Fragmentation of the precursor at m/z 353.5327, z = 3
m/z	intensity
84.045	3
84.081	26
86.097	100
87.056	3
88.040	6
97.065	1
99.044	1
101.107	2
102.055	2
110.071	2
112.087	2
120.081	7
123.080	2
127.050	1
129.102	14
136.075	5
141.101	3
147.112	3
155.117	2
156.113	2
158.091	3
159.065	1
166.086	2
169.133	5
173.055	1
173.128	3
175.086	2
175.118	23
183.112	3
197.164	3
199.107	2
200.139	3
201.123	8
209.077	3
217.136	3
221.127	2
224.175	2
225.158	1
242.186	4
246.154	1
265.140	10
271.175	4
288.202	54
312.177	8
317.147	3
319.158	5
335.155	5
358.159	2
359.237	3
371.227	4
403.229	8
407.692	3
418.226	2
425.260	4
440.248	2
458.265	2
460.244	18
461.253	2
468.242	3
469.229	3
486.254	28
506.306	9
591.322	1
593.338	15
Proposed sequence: KLEDLGDLR
Certainty: firm
PTMs: none
Molecular formula: C45H79N13O16
Theoretical neutral mass: 1057.5768 Da
Explained intensity: 61%
Backbone bonds with an ion: 6 of 8
Taxon: Mus musculus
Measured neutral mass: 1057.576 Da
Residues whose order the peaks leave open: K1-L2, L5-G6
Annotation: 86.10 is Imm-L/I, 288.20 is y2, 486.25 is b4, 84.08 is Imm-K-NH3, 175.12 is y1, 403.23 is y3, 88.04 is Imm-D, 371.23 is b3, 271.18 is y2-NH3, 242.19 is b2, 84.05 is Imm-E-H2O, 469.23 is b4-NH3, 468.24 is b4-H2O, 158.09 is y1-NH3, 101.11 is a1, 224.18 is b2-H2O, 102.06 is Imm-E, 358.16 is int. LED, 112.09 is Imm-R-NH3, 225.16 is b2-NH3, 173.06 is int. GD

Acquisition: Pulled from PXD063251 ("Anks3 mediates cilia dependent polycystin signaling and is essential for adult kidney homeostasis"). Organism: Mus musculus. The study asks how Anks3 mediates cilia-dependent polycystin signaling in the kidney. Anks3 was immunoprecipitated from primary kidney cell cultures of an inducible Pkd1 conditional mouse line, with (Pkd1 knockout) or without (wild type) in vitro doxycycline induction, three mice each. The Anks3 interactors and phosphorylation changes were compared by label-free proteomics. Conditions of this sample: strain: Pkd1 flox/flox; Pax8rtTA; TetOCre; material: primary kidney cell culture; extract: anti-Anks3 immunoprecipitate, 75 kDa gel band. Proteins were subjected to digestion with trypsin. The instrument in this experiment was Q Exactive Plus.